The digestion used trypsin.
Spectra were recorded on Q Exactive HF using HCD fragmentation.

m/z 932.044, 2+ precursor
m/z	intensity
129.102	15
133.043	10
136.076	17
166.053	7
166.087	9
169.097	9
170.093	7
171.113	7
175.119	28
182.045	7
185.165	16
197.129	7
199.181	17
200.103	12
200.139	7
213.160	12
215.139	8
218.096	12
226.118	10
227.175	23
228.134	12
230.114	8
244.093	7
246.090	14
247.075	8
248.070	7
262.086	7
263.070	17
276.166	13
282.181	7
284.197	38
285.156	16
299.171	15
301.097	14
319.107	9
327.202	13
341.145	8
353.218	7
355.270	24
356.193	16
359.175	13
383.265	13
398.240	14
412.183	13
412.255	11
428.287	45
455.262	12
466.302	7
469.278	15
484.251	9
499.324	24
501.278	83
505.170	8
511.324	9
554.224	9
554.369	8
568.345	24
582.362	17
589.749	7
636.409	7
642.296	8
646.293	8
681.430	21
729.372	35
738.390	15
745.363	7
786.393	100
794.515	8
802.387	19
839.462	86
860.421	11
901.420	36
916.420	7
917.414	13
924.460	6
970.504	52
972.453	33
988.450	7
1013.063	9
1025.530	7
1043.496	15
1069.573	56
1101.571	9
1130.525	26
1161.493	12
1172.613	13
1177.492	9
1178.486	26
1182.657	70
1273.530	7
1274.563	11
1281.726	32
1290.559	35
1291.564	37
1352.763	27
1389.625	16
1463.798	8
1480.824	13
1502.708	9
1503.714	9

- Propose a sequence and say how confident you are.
  LLGVQAVIVMPQDAPAIK, 0.99

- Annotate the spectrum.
  y1-H2O = 129.102, a2 = 199.181, b2 = 227.175, internal PAI = 282.181, b3 = 284.197, internal GVQ = 285.156, internal VQA = 299.171, internal PQD = 341.145, internal APAI = 353.218, a4 = 355.270, internal GVQA = 356.193, b4 = 383.265, internal LGVQ = 398.240, internal PQDA = 412.183, internal QAVI = 412.255, y4 = 428.287, y5 = 499.324, b5 = 511.324, a6 = 554.369, b6 = 582.362, b7 = 681.430, b8 = 794.515, y8 = 839.462, y9 = 970.504, y10 = 1069.573, y11 = 1182.657, y12 = 1281.726, y13 = 1352.763, y14-NH3 = 1463.798, y14 = 1480.824
Likely interfering peptide: NMITGAAQM[+15.9949]DGAILVC[+57.0215]SAADGPMPQTR, charge 3, m/z 931.43; its peaks: y1 = 175.119, b2 = 246.090, y2 = 276.166, b3 = 359.175, y4 = 501.278, y6 = 729.372, y7 = 786.393, y8 = 901.420, y9 = 972.453, y10 = 1043.496, y11 = 1130.525, b12 = 1177.492, y12 = 1290.559, y13 = 1389.625, y14 = 1502.708